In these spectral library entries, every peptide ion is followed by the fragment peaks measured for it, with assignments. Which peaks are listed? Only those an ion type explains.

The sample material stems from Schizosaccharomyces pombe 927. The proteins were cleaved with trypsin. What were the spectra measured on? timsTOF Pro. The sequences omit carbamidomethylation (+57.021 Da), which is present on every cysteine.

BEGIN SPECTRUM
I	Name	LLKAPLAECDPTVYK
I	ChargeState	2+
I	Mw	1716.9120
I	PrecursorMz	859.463
| M/Z | Relative (%) | annotation |
| :--- | :--- | :--- |
| 1491.755 | 100 | y13 |
| 426.309 | 81 | b4 |
| 1292.621 | 68 | y11 |
| 607.342 | 31 | y5 |
| 408.299 | 30 | b4-H2O |
| 646.810 | 23 | y11²⁺ |
| 523.364 | 23 | b5 |
| 707.493 | 15 | b7 |
| 655.347 | 14 | b12²⁺ |
| 589.337 | 14 | y5-H2O |
| 722.368 | 12 | y6 |
| 355.268 | 11 | b3 |
| 411.225 | 10 | int. PLAE |
| 1111.575 | 9 | b10 |
END SPECTRUM
Confidence in the match: 99%

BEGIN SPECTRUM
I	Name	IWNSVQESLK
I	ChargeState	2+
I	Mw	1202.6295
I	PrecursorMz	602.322
| M/Z | Relative (%) | annotation |
| :--- | :--- | :--- |
| 904.473 | 100 | y8 |
| 790.433 | 61 | y7 |
| 604.332 | 25 | y5 |
| 537.257 | 25 | y9-NH3²⁺ |
| 703.395 | 22 | y6 |
| 272.174 | 18 | a2 |
| 887.446 | 16 | y8-NH3 |
| 476.269 | 12 | y4 |
| 1091.567 | 11 | y9 M+1 |
| 1090.558 | 10 | y9 |
| 586.324 | 9 | y5-H2O |
| 444.209 | 8 | int. SVQE |
| 347.227 | 8 | y3 |
| 587.302 | 8 | y5-NH3 |
| 545.782 | 7 | y9²⁺ |
| 501.245 | 6 | b4 |
| 228.136 | 5 | int. VQ |
END SPECTRUM
Confidence in the match: 99%